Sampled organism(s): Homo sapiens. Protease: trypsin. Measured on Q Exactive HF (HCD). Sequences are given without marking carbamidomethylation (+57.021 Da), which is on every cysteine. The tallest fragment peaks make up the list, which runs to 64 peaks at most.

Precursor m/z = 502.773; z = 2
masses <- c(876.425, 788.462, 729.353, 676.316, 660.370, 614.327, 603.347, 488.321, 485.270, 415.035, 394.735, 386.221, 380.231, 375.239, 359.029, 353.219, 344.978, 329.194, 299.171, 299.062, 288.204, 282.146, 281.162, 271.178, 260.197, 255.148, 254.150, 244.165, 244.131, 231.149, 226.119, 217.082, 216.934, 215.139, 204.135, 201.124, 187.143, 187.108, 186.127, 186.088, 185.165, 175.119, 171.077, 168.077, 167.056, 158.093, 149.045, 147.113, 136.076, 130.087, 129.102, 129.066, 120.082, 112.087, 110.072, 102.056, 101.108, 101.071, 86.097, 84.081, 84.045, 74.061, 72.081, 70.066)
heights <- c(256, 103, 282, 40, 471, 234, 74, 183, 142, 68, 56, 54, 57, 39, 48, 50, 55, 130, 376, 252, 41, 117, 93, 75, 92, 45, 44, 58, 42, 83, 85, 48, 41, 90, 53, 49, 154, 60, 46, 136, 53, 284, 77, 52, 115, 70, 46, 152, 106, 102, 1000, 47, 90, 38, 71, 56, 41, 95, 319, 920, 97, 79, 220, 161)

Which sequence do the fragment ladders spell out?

Neutral mass 1003.531 Da (precursor m/z 502.773, 2+).

Series: y; read from: C-terminus; start: water plus a proton (19.018):
y1 175.119: +156.101 = R
y2 288.204: +113.085 = L/I
y3 375.239: +87.035 = S
y4 488.321: +113.082 = L/I
y5 603.347: +115.026 = D
y6 660.370: +57.023 = G
y7 788.462: +128.092 = K
From the last y ion up to MH+: 216.08 = a mass that would fit D + T, or E + S

These steps get as far as (216.08 Da)KGDLSLR, leaving the gaps open. Any L could be I.

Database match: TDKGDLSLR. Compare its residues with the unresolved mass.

Gap 216.08 -> TD (216.075)
The peptide's calculated mass is 1003.530 Da.

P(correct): 0.99
Peak identities: 74.061 a1, 84.081 immonium K-17, 86.097 immonium L/I, 101.108 immonium K, 112.087 immonium R-17, 158.093 y1-17, 175.119 y1, 217.082 b2, 271.178 y2-17, 288.204 y2, 375.239 y3, 386.221 y7-17(2+), 394.735 y7(2+), 488.321 y4, 603.347 y5, 660.370 y6, 788.462 y7